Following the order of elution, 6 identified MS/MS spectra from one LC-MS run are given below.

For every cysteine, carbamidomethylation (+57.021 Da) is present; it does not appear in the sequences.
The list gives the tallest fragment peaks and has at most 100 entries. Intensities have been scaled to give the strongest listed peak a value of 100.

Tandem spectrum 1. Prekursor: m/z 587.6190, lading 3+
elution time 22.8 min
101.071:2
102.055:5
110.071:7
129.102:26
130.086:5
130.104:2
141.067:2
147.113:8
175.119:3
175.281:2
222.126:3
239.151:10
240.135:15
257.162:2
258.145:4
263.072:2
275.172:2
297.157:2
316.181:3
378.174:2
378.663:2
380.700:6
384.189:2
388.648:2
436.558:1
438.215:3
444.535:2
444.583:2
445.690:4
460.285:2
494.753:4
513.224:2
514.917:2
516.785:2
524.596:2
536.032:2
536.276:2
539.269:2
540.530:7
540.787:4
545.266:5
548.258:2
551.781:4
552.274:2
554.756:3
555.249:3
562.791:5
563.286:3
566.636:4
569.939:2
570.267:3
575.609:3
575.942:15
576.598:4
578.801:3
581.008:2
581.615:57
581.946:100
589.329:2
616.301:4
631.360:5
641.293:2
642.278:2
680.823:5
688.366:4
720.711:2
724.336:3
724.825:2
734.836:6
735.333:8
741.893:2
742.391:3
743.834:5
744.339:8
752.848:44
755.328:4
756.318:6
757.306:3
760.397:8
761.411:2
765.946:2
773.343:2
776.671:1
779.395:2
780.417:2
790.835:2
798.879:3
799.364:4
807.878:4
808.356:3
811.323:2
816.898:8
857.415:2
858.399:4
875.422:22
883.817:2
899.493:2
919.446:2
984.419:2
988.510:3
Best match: QKGSEENLDEAREQK [99%]
Formula: C70H117N23O30
Cleavages seen: 12 of 14
Order not fixed by the main ion series: A11-E13
Ions assigned: a1 101.07, imm. E 102.06, y1-H2O 129.10, y1-NH3 130.09, y1-H2O isotope 130.10, y1 147.11, b2-H2O 239.15, b2-NH3 240.14, b2 257.16, y2-NH3 258.15, y2 275.17, b3-NH3 297.16, y5++ 316.18, b7-H2O++ 378.17, b7-NH3++ 378.66, y6++ 380.70, b4-NH3 384.19, y7++ 438.22, y8++ 494.75, y9++ 551.78, p-H2O+++ 581.62, p-NH3+++ 581.95, y10++ 616.30, y5 631.36, b6-H2O 641.29, b6-NH3 642.28, y11++ 680.82, y12++ 724.34, b13-H2O++ 734.84, b13-NH3++ 735.33, y6-H2O 742.39, b13++ 743.83, y13-NH3++ 744.34, y13++ 752.85, b7-H2O 755.33, b7-NH3 756.32, y6 760.40, b7 773.34, b14-NH3++ 799.36, b14++ 807.88, y14++ 816.90, y7-H2O 857.42, y7-NH3 858.40, y7 875.42, b9-NH3 984.42, y8 988.51

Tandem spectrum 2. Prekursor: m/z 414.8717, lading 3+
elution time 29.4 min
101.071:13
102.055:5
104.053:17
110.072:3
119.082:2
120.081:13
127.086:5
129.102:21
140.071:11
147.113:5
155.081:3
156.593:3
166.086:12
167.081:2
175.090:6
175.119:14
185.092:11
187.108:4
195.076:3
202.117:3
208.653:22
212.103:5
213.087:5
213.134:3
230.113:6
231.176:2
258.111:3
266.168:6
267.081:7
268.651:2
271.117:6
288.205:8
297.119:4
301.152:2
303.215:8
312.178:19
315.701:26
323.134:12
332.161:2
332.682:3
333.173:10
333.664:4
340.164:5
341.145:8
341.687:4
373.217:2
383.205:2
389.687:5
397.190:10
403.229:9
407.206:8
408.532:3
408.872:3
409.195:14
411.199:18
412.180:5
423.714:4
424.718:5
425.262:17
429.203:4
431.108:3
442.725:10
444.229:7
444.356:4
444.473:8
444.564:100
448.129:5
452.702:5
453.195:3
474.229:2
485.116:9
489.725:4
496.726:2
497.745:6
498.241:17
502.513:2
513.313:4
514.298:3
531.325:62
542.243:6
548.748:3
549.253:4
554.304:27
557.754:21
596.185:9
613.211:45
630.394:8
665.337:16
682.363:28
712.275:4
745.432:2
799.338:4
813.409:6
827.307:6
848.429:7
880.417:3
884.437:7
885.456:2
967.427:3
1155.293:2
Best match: QTQAMQELHR via the M+1 peak [90%]
Formula: C50H84N18O17S
Cleavages seen: 8 of 9
Order not fixed by the main ion series: Q1-T2
Ions assigned: a1 101.07, imm. E 102.06, imm. M 104.05, imm. H 110.07, y2++ 156.59, y1 175.12, a2 202.12, b2-H2O 212.10, b2-NH3 213.09, y3++ 213.13, b2 230.11, y4-H2O++ 268.65, int. TQA 301.15, y2 312.18, y5-H2O++ 332.68, y5-NH3++ 333.17, b3-H2O 340.16, b3-NH3 341.15, y5++ 341.69, y6++ 407.21, p-H2O+++ 408.53, b4-H2O 411.20, b4-NH3 412.18, y3 425.26, b4 429.20, y7++ 442.73, y8-H2O++ 497.75, y8-NH3++ 498.24, b5-H2O 542.24, y4 554.30, y5-NH3 665.34, y5 682.36, b7-H2O 799.34, y6 813.41, y7 884.44

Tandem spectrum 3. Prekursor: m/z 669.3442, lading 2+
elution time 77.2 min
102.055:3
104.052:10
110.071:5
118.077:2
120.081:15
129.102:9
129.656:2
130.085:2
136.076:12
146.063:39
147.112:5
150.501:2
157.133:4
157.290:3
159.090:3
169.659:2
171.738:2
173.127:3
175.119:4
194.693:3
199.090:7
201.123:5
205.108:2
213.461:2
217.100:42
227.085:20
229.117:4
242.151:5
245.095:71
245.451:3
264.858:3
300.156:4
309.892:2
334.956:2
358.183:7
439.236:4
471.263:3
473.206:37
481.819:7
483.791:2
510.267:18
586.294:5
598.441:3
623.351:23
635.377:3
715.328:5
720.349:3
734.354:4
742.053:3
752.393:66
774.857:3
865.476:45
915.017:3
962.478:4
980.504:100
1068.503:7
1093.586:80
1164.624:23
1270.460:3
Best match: [Acetyl]-MALDIEIATYR [99%]
Formula: C59H96N14O19S
Cleavages seen: 8 of 10
Order not fixed by the main ion series: A8-Y10
Ions assigned: imm. E 102.06, imm. M 104.05, imm. Y 136.08, a1 146.06, y1 175.12, int. LD-CO 201.12, a2 217.10, b2-H2O 227.09, int. LD 229.12, b2 245.10, int. ALD 300.16, b3 358.18, b4 473.21, y4 510.27, b5 586.29, y5 623.35, b6 715.33, y6 752.39, y7 865.48, y8 980.50, y9 1093.59, y10 1164.62

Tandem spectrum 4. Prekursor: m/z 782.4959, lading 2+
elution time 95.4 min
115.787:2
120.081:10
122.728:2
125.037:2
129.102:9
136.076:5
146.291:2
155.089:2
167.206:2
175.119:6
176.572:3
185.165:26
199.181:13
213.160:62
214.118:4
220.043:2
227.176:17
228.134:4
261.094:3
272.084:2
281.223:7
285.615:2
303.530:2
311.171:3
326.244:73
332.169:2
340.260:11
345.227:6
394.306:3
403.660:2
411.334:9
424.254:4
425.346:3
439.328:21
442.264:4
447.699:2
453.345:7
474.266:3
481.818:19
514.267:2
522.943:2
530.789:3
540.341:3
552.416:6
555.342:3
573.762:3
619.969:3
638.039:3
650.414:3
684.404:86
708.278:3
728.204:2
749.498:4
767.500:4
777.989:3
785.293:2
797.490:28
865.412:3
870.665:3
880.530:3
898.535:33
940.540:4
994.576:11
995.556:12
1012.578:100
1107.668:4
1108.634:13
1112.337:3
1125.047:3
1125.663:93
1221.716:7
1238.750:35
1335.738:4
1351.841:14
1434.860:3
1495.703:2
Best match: VLLLLNTIPLEGLR [99%]
Formula: C73H130N18O19
Cleavages seen: 10 of 13
Order not fixed by the main ion series: V1-L2, P9-L10, G12-L13
Ions assigned: y1 175.12, a2 185.17, int. LL-CO 199.18, b2 213.16, int. LL 227.18, int. LN 228.13, b3 326.24, int. LLL 340.26, y3 345.23, a4 411.33, b4 439.33, int. LLNT 442.26, int. LLLL 453.35, y4 474.27, b5 552.42, y6 684.40, b7-H2O 749.50, b7 767.50, y7 797.49, y8-H2O 880.53, y8 898.54, y9-H2O 994.58, y9-NH3 995.56, y9 1012.58, y10-NH3 1108.63, y10 1125.66, y11-NH3 1221.72, y11 1238.75, y12 1351.84

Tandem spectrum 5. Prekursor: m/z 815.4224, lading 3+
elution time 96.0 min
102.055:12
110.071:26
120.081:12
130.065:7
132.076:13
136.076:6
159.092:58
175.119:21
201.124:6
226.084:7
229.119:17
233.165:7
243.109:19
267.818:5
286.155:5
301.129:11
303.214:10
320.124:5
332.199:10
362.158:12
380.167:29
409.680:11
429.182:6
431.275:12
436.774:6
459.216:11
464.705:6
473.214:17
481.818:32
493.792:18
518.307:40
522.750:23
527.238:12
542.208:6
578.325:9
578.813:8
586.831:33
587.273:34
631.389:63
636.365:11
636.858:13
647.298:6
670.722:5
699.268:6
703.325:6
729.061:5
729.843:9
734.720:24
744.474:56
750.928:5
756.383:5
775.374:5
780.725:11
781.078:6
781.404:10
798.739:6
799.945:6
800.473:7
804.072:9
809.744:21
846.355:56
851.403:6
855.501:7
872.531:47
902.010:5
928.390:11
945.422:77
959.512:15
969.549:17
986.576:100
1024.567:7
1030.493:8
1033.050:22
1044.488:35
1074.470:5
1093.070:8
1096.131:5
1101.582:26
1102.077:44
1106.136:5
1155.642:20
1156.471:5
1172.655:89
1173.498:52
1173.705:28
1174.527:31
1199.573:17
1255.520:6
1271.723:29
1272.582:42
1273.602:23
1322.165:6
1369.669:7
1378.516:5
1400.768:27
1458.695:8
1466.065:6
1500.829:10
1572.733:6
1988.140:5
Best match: NQHFDGFVVEVWNQLLSQKR [99%]
Formula: C111H166N32O31
Cleavages seen: 17 of 19
Order not fixed by the main ion series: N1-Q2, G6-F7
Ions assigned: imm. E 102.06, imm. H 110.07, imm. F 120.08, imm. W 159.09, y1 175.12, int. LS 201.12, b2-NH3 226.08, int. VE 229.12, b2 243.11, int. VW 286.16, int. WN 301.13, y2 303.21, int. FDG 320.12, b3-H2O 362.16, b3 380.17, y3 431.28, y7++ 436.77, b8-NH3++ 464.71, b8++ 473.21, y8++ 493.79, y4 518.31, b9++ 522.75, b4 527.24, y9-NH3++ 578.33, y9++ 586.83, b10++ 587.27, y5 631.39, y10++ 636.37, b12++ 729.84, y18+++ 734.72, y6 744.47, p-NH3+++ 809.74, b7 846.36, y7-NH3 855.50, y7 872.53, y15++ 902.01, b8-NH3 928.39, b8 945.42, y16++ 959.51, y8-NH3 969.55, y8 986.58, y17++ 1033.05, b9 1044.49, y18-NH3++ 1093.07, y18++ 1101.58, y18++ isotope 1102.08, y9 1172.66, y10 1271.72, y11 1400.77, b12 1458.70, b13 1572.73

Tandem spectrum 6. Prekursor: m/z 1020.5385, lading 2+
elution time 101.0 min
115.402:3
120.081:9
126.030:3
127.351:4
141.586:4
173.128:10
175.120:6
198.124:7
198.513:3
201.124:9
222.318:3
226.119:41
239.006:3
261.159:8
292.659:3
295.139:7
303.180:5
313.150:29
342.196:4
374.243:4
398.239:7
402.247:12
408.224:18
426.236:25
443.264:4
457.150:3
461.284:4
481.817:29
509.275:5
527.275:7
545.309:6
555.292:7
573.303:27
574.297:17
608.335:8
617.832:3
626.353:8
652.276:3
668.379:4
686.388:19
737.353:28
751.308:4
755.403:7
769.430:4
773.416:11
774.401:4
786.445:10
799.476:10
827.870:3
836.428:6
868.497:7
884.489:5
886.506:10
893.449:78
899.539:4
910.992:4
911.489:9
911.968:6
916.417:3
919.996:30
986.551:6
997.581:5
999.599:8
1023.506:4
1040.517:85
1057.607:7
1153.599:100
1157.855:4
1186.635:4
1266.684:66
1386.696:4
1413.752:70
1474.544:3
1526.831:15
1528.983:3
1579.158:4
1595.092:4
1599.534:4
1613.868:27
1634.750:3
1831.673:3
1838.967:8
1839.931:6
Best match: VTPQSLFILFGVYGDVQR via the M+1 peak [90%]
Formula: C96H147N23O26
Cleavages seen: 14 of 17
Order not fixed by the main ion series: V1-T2, P3-Q4, G14-D15
Ions assigned: imm. F 120.08, a2 173.13, y1 175.12, int. PQ-CO 198.12, b2 201.12, int. PQ 226.12, int. LF 261.16, int. PQS-H2O 295.14, y2 303.18, int. PQS 313.15, int. LFI 374.24, a4 398.24, y3 402.25, b4-H2O 408.22, b4 426.24, int. PQSLF 573.30, y5 574.30, b6-H2O 608.34, b6 626.35, int. PQSLFI 686.39, y6 737.35, b7-H2O 755.40, b7 773.42, y7 836.43, b8-H2O 868.50, b8 886.51, y8 893.45, y16-H2O++ 910.99, y16-NH3++ 911.49, y16++ 920.00, b9 999.60, y9 1040.52, y10 1153.60, y11 1266.68, y12 1413.75, y13 1526.83, y14 1613.87, y16 1838.97

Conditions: The specimen is from Homo sapiens. Enzyme: trypsin. Fragmentation: HCD.